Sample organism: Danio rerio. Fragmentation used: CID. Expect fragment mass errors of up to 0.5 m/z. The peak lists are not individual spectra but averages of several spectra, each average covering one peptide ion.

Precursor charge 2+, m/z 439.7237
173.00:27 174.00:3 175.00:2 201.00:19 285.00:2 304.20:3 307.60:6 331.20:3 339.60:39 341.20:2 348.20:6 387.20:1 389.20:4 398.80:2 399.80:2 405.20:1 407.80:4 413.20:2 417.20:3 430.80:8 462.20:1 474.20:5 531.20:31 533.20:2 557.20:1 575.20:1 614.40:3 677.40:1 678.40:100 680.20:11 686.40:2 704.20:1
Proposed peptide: TVM[+15.9949]GGLER
Estimated probability: 99%
Could also be: none close
Modified residues: oxidation on M3
Elemental formula: C35H63N11O13S
Cleavages seen: 6 of 7
What each peak is: y(6) 678.40, y(6)^2 339.60, y(5) 531.20, a(2) 173.00, b(2) 201.00, precursor-18^2 430.80, b(3) 348.20, y(4) 474.20, y(7)^2 389.20, y(2) 304.20, y(3) 417.20